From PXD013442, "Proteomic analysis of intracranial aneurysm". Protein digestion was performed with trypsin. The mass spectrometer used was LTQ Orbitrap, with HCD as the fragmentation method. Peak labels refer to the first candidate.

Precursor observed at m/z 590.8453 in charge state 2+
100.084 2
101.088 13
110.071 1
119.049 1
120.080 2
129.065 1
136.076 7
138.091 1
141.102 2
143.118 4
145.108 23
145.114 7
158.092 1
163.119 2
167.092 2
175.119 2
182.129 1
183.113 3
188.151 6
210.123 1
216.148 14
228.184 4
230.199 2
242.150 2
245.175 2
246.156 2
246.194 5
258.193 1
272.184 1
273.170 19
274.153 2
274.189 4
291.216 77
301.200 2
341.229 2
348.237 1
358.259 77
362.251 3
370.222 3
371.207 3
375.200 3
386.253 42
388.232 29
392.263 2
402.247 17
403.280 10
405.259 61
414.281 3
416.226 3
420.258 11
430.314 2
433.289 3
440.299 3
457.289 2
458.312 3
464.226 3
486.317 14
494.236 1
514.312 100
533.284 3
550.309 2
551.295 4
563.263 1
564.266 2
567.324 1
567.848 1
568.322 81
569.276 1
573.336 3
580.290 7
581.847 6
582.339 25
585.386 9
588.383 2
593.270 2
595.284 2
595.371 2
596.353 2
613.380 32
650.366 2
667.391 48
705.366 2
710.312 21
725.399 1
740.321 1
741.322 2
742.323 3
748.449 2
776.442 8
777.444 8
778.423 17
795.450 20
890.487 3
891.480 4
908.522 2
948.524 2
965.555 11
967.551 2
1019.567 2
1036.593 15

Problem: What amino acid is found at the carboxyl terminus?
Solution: K = lysine.

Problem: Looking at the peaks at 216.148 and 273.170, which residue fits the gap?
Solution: The match is glycine (G): gap 57.022, residue mass 57.021.

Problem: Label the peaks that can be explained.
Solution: {"y1": 291.216, "y2": 405.259, "y3": 568.322, "y4": 667.391, "y5": 795.450, "y7": 965.555, "b1": 216.148, "b2": 273.170, "b3": 386.253, "b4": 514.312, "b5": 613.380, "b6": 776.442, "b7": 890.487, "y1-NH3": 274.189, "y2-NH3": 388.232, "y3-H2O": 550.309, "y3-NH3": 551.295, "y4-NH3": 650.366, "y5-NH3": 778.423, "y7-NH3": 948.524, "b5-H2O": 595.371, "b5-NH3": 596.353, "a1": 188.151, "a2": 245.175, "a3": 358.259, "a4": 486.317, "a5": 585.386, "a6": 748.449, "precursor-H2O^2": 581.847, "precursor-NH3^2": 582.339, "LQ internal": 242.150, "immonium Y": 136.076, "cleaved tag": 145.108}

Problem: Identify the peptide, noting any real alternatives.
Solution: [iTRAQ4plex]-AGLQVYNK[iTRAQ4plex]
Match probability: 0.99

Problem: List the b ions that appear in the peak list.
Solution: b1, b2, b3, b4, b5, b6 and b7.

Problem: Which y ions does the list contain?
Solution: y1, y2, y3, y4, y5 and y7.